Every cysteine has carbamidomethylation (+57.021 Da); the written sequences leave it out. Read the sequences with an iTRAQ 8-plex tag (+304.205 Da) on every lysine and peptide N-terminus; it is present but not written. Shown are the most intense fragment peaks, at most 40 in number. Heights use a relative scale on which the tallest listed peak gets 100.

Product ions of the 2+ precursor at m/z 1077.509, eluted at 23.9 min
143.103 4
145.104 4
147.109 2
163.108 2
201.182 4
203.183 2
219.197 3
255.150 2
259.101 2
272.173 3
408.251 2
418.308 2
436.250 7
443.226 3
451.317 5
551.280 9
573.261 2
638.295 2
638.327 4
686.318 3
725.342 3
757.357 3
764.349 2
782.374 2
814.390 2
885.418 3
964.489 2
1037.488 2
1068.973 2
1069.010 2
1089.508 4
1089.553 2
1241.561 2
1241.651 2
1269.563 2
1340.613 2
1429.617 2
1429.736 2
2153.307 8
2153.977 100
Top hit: MDSSGPWGFAGANEGNPR 0.99
Molecular formula: C85[13C]7H136N27[15N]O30S
Monoisotopic mass: 2152.9903 Da
Explained intensity: 25%
Cleavages seen: 11 of 17
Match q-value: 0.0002
Neutral mass: 2153.003 Da
Order not shown by the fragments: G8-F9, N13-N16, P17-R18
Identified fragments:
ion	m/z
y2-NH3	255.150
y2	272.173
a1	408.251
b1	436.250
b2	551.280
y12 2+	638.295
y6	686.318
b4	725.342
y7	757.357
b5-H2O	764.349
b5	782.374
y8	814.390
y9	885.418
precursor-NH3 2+	1068.973
y11	1089.508
b9	1269.563
b10	1340.613

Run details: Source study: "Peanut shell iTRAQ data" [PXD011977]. Species sampled: Arachis hypogaea. Sample details: run type: fraction series; material: shell; extract: high-pH reversed-phase peptide fraction; itraq channels: mixed treatment conditions. Protease used: trypsin. For these measurements the instrument was TripleTOF 5600.